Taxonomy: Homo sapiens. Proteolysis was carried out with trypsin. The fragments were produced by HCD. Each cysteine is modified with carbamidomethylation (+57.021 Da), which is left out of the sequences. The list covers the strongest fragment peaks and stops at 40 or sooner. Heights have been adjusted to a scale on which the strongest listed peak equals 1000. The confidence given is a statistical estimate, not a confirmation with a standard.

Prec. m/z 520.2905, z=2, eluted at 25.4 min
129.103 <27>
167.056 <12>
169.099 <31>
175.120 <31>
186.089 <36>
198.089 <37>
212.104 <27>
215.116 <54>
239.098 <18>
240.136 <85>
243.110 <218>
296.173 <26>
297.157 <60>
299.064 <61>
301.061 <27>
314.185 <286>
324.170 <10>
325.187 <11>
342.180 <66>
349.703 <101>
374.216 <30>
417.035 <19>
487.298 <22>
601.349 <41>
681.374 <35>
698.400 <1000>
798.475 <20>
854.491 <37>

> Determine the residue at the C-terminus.
Arginine [R].

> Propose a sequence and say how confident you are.
1. GGAGVPNLAQR (prob. 99%)

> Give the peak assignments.
y1: 175.120
y3: 374.216
y4: 487.298
y5: 601.349
y6: 698.400
y6^2+: 349.703
y8: 854.491
b3: 186.089
b4: 243.110
b5: 342.180
y6-NH3: 681.374
b5-H2O: 324.170
a4: 215.116
a5: 314.185
int(PN): 212.104
int(PNL): 325.187

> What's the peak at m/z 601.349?
m/z 601.349, ion y5, the last 5 residues (NLAQR), charge 1+.

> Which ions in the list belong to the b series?
b3, b4 and b5.

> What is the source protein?
Kinesin-like protein KIF12 (KIF12, Q96FN5), residues 601 to 611.

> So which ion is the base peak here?
What appears at m/z 698.400 is y6, namely the last 6 residues (PNLAQR), charge 1+.